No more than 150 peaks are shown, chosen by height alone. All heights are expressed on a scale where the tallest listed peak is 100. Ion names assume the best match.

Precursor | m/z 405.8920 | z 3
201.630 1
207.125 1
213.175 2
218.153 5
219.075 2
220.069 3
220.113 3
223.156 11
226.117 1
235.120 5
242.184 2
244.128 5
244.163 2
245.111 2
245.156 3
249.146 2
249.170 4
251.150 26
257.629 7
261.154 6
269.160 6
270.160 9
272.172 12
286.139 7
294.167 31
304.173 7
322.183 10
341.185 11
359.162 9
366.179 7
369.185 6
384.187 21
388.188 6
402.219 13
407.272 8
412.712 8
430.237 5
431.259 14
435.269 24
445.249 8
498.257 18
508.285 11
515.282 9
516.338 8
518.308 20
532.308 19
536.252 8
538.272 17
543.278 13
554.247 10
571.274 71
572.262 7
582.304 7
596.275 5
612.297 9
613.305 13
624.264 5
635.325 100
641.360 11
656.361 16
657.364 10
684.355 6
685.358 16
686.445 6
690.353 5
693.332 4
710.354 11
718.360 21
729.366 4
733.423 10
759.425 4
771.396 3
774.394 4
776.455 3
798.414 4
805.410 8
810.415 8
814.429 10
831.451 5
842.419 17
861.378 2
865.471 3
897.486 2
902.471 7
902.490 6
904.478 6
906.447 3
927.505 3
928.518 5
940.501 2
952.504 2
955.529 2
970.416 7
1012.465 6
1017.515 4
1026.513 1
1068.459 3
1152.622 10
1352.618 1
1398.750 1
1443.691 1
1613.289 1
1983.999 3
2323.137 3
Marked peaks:
220.11	b3-H2O^2
244.13	y2-NH3
257.63	b4^2
261.15	y2
286.14	b5^2
294.17	b2
412.71	b8-H2O^2
431.26	y4
515.28	y5-NH3
532.31	y5
543.28	a5
554.25	b5-NH3
571.27	b5
656.36	a6
657.36	a6 isotope
684.36	b6
759.43	y8
814.43	a8
842.42	b8
904.48	y9-H2O
Call: RHYGGLTGLNK
P(correct): 99%
Chemical formula: C53H86N18O15 | Theoretical neutral mass: 1214.6520 Da | Error: +1.8 ppm | Specificity: one end was not made by the enzyme

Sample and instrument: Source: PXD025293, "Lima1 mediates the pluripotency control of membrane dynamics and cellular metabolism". The sample comes from Mus musculus. Proximity-biotinylated lysates (1 mg) digested with LysC/trypsin; biotinylated peptides enriched with anti-biotin antibody beads; C18 Stage tips; nanoElute C18 90 min gradient; timsTOF Pro positive mode PASEF. Sample details: treatment: proximity-dependent biotinylation of Lima1 interactors; extract: anti-biotin antibody enrichment of biotinylated peptides. The digesting enzyme was trypsin. For these measurements the instrument was timsTOF Pro. Charge deconvolution was applied to those fragments whose charge was readable.